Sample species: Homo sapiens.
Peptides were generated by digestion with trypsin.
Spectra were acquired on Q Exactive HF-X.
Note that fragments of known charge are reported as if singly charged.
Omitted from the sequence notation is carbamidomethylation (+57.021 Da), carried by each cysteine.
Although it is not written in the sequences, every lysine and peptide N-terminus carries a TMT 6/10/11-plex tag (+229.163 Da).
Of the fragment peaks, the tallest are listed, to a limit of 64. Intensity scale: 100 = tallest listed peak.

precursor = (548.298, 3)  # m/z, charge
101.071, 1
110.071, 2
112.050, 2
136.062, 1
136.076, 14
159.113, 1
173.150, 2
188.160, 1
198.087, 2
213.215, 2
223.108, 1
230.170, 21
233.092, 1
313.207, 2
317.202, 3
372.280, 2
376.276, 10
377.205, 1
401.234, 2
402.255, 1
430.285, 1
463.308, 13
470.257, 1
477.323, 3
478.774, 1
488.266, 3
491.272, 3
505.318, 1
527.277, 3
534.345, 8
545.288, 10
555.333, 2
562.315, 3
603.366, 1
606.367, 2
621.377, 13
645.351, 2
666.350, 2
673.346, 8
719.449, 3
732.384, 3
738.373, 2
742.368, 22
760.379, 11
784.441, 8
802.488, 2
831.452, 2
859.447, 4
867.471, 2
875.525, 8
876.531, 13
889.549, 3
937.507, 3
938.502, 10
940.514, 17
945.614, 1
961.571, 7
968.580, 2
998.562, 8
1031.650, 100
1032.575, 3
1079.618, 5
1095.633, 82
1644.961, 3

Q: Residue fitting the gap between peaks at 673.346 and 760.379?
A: The two peaks differ by 87.033; this matches serine (S), residue mass 87.032.

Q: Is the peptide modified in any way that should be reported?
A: Nope.

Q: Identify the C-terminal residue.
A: K, lysine.

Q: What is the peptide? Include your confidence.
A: GNSGQSVYSASK (secure, 99%)

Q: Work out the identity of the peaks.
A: 101.071 immonium Q; 136.076 immonium Y; 230.170 tag ion; 376.276 y1; 401.234 b2; 463.308 y2; 470.257 b3-H2O; 488.266 b3; 527.277 b4-H2O; 534.345 y3; 545.288 b4; 603.366 y4-H2O; 621.377 y4; 645.351 a5; 673.346 b5; 732.384 a6; 742.368 b6-H2O; 760.379 b6; 784.441 y5; 831.452 a7; 859.447 b7

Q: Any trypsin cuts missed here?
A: No.

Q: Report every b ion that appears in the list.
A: b2, b3, b4, b5, b6 and b7.

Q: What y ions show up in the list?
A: y1, y2, y3, y4 and y5.